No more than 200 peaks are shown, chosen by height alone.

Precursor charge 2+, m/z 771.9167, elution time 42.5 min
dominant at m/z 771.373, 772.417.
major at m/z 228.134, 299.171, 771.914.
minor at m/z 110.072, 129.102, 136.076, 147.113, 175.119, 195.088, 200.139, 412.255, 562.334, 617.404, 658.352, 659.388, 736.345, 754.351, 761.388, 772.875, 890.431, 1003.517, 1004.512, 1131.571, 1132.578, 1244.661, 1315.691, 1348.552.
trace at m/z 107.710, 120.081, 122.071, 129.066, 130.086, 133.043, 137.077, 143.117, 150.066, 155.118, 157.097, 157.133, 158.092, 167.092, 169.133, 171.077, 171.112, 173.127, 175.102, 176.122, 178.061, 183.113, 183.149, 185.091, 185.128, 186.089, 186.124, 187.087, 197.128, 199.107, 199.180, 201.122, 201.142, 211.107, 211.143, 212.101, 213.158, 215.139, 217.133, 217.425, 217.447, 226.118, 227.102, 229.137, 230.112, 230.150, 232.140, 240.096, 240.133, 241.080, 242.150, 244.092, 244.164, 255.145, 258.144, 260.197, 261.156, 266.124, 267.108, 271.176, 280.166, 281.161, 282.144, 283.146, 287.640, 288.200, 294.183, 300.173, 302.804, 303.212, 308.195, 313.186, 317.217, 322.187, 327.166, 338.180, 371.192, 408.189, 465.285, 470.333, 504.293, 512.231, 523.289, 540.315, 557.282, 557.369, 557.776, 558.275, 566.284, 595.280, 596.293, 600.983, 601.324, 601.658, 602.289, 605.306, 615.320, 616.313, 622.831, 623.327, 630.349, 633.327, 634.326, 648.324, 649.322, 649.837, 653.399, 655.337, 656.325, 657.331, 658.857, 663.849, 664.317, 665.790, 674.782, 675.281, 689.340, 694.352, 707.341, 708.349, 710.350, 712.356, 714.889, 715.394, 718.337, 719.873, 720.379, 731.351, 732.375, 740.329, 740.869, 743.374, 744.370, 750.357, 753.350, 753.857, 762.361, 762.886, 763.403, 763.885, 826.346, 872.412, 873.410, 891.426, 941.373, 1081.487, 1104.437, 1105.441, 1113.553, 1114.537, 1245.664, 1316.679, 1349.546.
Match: NLALQLEQESNKR - 0.99
Elemental formula: C64H111N21O23 | Monoisotopic mass: 1541.8162 Da | Error: +1.7 ppm | Explained intensity: 50% | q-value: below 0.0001 | Protein: Rho-associated protein kinase 1 (Rock1, P70335) | Protein's organism: Mus musculus | Precursor neutral mass: 1541.819 Da | Residues the ladder does not order: S10-N11
Peaks accounted for: [(175.119, "y_1"), (303.212, "y_2"), (504.293, "y_4"), (633.327, "y_5"), (761.388, "y_6"), (890.431, "y_7"), (1003.517, "y_8"), (1131.571, "y_9"), (566.284, "y_9++"), (1244.661, "y_10"), (622.831, "y_10++"), (1315.691, "y_11"), (658.352, "y_11++"), (714.889, "y_12++"), (228.134, "b_2"), (299.171, "b_3"), (412.255, "b_4"), (540.315, "b_5"), (653.399, "b_6"), (158.092, "y_1-NH3"), (615.320, "y_5-H2O"), (616.313, "y_5-NH3"), (743.374, "y_6-H2O"), (872.412, "y_7-H2O"), (1113.553, "y_9-H2O"), (1114.537, "y_9-NH3"), (557.282, "y_9-H2O++"), (557.776, "y_9-NH3++"), (649.837, "y_11-NH3++"), (211.107, "b_2-NH3"), (281.161, "b_3-H2O"), (282.144, "b_3-NH3"), (523.289, "b_5-NH3"), (200.139, "a_2"), (271.176, "a_3"), (763.403, "precursor-NH3++"), (771.914, "precursor++"), (157.133, "LA-CO internal"), (185.128, "LA internal"), (242.150, "LQ internal"), (313.186, "ALQ internal"), (371.192, "QLE internal"), (176.122, "y_1 13C"), (201.142, "a_2 13C"), (229.137, "b_2 13C"), (300.173, "b_3 13C"), (558.275, "y_9-NH3++ 13C"), (623.327, "y_10++ 13C"), (634.326, "y_5 13C"), (658.857, "y_11++ 13C"), (715.394, "y_12++ 13C"), (772.417, "precursor++ 13C"), (873.410, "y_7-H2O 13C"), (891.426, "y_7 13C"), (1004.512, "y_8 13C"), (1132.578, "y_9 13C"), (1245.664, "y_10 13C")]

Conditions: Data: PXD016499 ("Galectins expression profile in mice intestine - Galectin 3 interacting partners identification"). The sample comes from Mus musculus. Conditions of this sample: strain: C57BL/6; material: jejunum enterocytes. Digestion enzyme: trypsin. Method used for fragmentation: HCD.